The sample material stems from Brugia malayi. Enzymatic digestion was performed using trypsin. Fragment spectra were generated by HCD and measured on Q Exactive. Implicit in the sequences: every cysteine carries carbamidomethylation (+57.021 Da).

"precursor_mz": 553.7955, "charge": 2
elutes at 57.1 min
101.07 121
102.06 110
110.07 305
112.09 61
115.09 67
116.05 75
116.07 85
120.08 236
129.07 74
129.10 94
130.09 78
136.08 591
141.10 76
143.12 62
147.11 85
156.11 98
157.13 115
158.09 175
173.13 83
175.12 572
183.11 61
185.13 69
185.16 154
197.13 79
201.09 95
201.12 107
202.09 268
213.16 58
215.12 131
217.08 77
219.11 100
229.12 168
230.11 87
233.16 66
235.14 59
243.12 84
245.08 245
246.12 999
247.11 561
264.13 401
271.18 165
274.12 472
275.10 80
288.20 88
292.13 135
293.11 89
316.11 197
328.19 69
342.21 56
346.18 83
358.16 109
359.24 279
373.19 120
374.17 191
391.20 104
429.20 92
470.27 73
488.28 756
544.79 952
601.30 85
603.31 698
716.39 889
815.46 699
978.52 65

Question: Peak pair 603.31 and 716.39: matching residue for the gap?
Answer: Peak-to-peak difference 113.08; matches leucine or isoleucine (L/I), residue mass 113.08.

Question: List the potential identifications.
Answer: QYVLDEAIR
Match probability: 0.99

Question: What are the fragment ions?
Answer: 544.79 = prec-H2O²⁺, 716.39 = y6, 488.28 = y4, 815.46 = y7, 603.31 = y5, 136.08 = imm(Y), 175.12 = y1, 274.12 = b2-H2O, 264.13 = a2, 359.24 = y3, 245.08 = int. DE, 316.11 = int. DEA, 374.17 = b3-NH3, 158.09 = y1-NH3, 229.12 = int. LD, 271.18 = y2-NH3, 185.16 = int. VL-CO, 292.13 = b2, 101.07 = a1, 373.19 = b3-H2O, 157.13 = int. AI-CO, 102.06 = imm(E), 358.16 = int. LDE, 201.12 = int. LD-CO, 391.20 = b3, 201.09 = int. EA, 429.20 = int. LDEA, 288.20 = y2, 601.30 = b5-H2O, 275.10 = b2-NH3, 217.08 = int. DE-CO, 470.27 = y4-H2O, 185.13 = int. AI, 328.19 = int. VLD, 978.52 = y8, 112.09 = imm(R-NH3), 213.16 = int. VL, 342.21 = y3-NH3

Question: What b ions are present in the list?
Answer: b2 and b3.

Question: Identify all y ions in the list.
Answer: y1, y2, y3, y4, y5, y6, y7 and y8.

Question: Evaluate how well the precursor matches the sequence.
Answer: The m/z calculates to 553.7957, so the error is -0.3 ppm.

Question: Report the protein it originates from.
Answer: eEF-1B gamma (bma-eef-1g, A0A1P6BXP9), residues 156 to 164 (shared; other genes: 1).